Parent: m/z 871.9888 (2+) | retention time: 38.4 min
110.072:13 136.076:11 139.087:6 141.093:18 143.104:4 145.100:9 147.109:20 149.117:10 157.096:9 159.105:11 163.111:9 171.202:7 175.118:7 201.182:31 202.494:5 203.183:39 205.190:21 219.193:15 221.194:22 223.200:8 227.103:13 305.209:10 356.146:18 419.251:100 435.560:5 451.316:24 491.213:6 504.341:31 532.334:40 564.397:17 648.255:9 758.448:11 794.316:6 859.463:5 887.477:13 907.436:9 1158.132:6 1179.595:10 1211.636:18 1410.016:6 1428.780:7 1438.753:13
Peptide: [iTRAQ8plex]-NLPEEYELK[iTRAQ8plex]
Estimated confidence: almost certain
Runners-up: nothing close
Modifications: an iTRAQ 8-plex tag on the N-terminus and an iTRAQ 8-plex tag on K9; Molecular formula: C65[13C]14H127N17[15N]2O24; Mass error: -4.7 ppm; Backbone bonds with an ion: 5 of 8; Residues the ladder does not order: P3-E5, Y6-E7
Assignments: 451.32 [y1]; 564.40 [y2]; 1211.64 [y7]; 419.25 [b1]; 532.33 [b2]; 887.48 [b5]; 1179.60 [b7]; 504.34 [a2]; 227.10 [int. PE]; 356.15 [int. PEE]; 136.08 [imm Y]; 305.21 [whole tag]

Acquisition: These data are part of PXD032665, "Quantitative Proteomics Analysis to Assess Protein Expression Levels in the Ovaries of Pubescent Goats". The sample was taken from Capra hircus. The protease here was trypsin. These spectra were measured on Q Exactive HF.